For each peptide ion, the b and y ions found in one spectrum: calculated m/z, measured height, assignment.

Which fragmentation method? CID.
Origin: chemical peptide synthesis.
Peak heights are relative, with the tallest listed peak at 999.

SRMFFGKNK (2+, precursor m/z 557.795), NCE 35
244.140	174	b2
261.156	261	y2
261.628	22	b4^2+
370.708	43	y6^2+
375.181	65	b3
389.251	43	y3
427.721	174	b7^2+
436.228	87	y7^2+
446.272	65	y4
484.742	391	b8^2+
514.279	174	y8^2+
522.249	326	b4
593.341	87	y5
669.318	217	b5
726.339	239	b6
740.409	65	y6
854.434	999	b7
871.449	109	y7
968.477	304	b8

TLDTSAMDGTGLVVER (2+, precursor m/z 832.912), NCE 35
304.162	150	y2
330.166	60	b3
403.230	470	y3
431.214	70	b4
502.298	470	y4
518.246	70	b5
574.292	10	y11^2+
589.283	190	b6
615.382	150	y5
617.808	20	y12^2+
668.332	60	y13^2+
672.404	659	y6
720.323	210	b7
725.846	180	y14^2+
773.452	230	y7
782.388	20	y15^2+
892.372	60	b9
945.500	989	y9
993.419	220	b10
1050.441	60	b11
1076.541	999	y10
1147.578	519	y11
1163.525	240	b12
1234.610	370	y12
1262.593	360	b13
1335.657	160	y13
1361.662	180	b14
1450.684	200	y14
1490.704	80	b15

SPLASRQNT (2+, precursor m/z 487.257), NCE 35
185.092	200	b2
234.108	70	y2
298.176	370	b3
306.677	20	b6^2+
338.672	10	y6^2+
362.167	90	y3
369.213	549	b4
370.706	40	b7^2+
395.214	509	y7^2+
427.728	909	b8^2+
443.741	410	y8^2+
456.245	569	b5
518.268	170	y4
605.300	969	y5
612.346	280	b6
676.337	999	y6
740.405	280	b7
789.421	370	y7
854.448	70	b8

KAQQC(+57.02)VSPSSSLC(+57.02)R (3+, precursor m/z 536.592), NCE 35
175.119	40	y1
200.139	10	b2
308.647	50	b5^2+
311.652	20	y5^2+
328.198	20	b3
335.150	100	y2
358.181	120	b6^2+
401.697	999	b7^2+
403.695	919	y7^2+
447.211	260	y8^2+
448.234	160	y3
450.224	80	b8^2+
456.257	30	b4
493.740	140	b9^2+
496.745	50	y9^2+
576.760	20	y10^2+
580.772	80	b11^2+
616.287	100	b5
622.298	140	y5
637.314	90	b12^2+
640.790	20	y11^2+
704.819	10	y12^2+
709.330	110	y6
715.356	250	b6
717.329	100	b13^2+
740.338	110	y13^2+
802.388	709	b7
806.383	539	y7
893.415	130	y8
899.440	10	b8

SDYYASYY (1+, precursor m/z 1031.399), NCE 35
345.145	13	y2
366.130	26	b3
503.214	53	y4
529.193	53	b4
600.230	263	b5
666.277	66	y5
687.262	329	b6
829.340	39	y6
850.325	999	b7

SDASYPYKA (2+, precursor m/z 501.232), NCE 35
203.066	160	b2
218.150	80	y2
274.103	120	b3
321.168	20	y5^2+
361.135	120	b4
364.684	10	y6^2+
381.213	40	y3
400.203	110	y7^2+
456.709	999	b8^2+
457.716	270	y8^2+
478.266	909	y4
524.199	220	b5
621.251	30	b6
641.329	370	y5
728.361	320	y6
784.315	220	b7
799.398	460	y7
912.410	60	b8
914.425	10	y8

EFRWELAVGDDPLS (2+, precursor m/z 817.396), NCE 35
316.187	180	y3
431.214	70	y4
433.219	40	b3
466.735	10	b7^2+
544.780	20	b9^2+
546.241	20	y5
602.293	50	b10^2+
603.262	500	y6
619.299	60	b4
659.807	30	b11^2+
679.341	40	y12^2+
702.330	360	y7
708.333	160	b12^2+
748.341	130	b5
752.875	80	y13^2+
764.875	500	b13^2+
773.368	260	y8
861.425	180	b6
886.452	110	y9
932.462	310	b7
1015.494	60	y10
1031.531	999	b8
1088.552	60	b9
1201.573	60	y11
1203.579	110	b10
1318.606	200	b11
1357.675	20	y12
1415.659	10	b12